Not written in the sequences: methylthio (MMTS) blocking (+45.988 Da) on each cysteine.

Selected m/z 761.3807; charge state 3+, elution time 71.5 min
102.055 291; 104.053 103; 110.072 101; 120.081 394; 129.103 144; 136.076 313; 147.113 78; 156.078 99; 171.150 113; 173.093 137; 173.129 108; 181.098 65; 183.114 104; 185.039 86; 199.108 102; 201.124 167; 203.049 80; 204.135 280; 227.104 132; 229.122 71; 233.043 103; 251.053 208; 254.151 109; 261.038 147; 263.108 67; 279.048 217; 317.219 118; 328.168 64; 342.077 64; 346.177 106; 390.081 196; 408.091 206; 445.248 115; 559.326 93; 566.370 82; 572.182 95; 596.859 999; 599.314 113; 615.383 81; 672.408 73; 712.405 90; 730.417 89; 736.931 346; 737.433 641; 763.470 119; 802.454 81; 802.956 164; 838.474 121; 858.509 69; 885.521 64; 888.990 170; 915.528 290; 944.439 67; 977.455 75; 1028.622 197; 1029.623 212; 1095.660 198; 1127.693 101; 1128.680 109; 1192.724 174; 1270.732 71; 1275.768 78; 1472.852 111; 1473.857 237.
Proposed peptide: ECEVTAMPTFVLGKDGQLIGK
Posterior probability: 99%
Calculated monoisotopic mass: 2281.1156 Da
Mass error: +2.0 ppm
Matched intensity: 43%
Bonds covered: 13 of 20
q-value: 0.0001
Measured neutral mass: 2281.120 Da
Stretches of unproven order: E1-C2, V4-A6, P8-F10, G16-L18
Annotation:
120.081	F immonium
736.931	y14++
102.055	a1
915.528	y9
204.135	y2
279.048	b2
1029.623	y10 isotope
251.053	a2
408.091	b3
1028.622	y10
390.081	b3-H2O
261.038	b2-H2O
129.103	y1-H2O
317.219	y3
445.248	int. PTFV
1472.852	y14
346.177	int. PTF
104.053	M immonium
1127.693	y11
712.405	y7-H2O
730.417	y7
802.454	y15++
615.383	y6
147.113	y1
858.509	y8
328.168	int. PTF-H2O

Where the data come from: Sample origin: Saccharomyces cerevisiae. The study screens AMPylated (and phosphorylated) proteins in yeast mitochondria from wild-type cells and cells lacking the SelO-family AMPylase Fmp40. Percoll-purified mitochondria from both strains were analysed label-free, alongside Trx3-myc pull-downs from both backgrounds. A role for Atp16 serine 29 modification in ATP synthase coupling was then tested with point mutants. Sample details: material: mitochondria; method: Orbitrap Exploris 480, DDA positive mode. The peptides come from proteins digested with trypsin.